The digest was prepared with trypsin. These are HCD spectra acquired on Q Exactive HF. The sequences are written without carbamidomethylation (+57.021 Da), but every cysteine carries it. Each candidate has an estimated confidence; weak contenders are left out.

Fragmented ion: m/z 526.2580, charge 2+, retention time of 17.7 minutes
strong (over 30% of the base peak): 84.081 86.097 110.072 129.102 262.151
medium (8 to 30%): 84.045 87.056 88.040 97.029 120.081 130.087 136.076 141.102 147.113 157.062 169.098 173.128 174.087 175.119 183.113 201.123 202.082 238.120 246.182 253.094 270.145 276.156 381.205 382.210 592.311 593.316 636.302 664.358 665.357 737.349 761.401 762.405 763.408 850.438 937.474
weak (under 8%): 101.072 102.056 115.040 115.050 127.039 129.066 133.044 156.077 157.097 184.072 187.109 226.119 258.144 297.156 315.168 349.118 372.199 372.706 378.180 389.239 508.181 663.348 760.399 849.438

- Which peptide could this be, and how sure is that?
  1) NSITSCIEK | 0.99

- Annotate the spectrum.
  y1: 147.11
y2: 276.16
y3: 389.24
y5: 636.30
y6: 737.35
y7: 850.44
y8: 937.47
b2: 202.08
b3: 315.17
y1-H2O: 129.10
y1-NH3: 130.09
y2-H2O: 258.14
b2-H2O: 184.07
b3-H2O: 297.16
a1: 87.06
a2: 174.09
internal TSC: 349.12
imm(E-H2O): 84.05
imm(K-NH3): 84.08
imm(L/I): 86.10
imm(E): 102.06
imm(C(cam)): 133.04

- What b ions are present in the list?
  b2 and b3.

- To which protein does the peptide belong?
  Phosphoinositide phospholipase C (PF3D7_1013500, Q8IJR0), residues 935 to 943.

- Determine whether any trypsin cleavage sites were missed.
  No.

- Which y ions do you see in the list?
  y1, y2, y3, y5, y6, y7 and y8.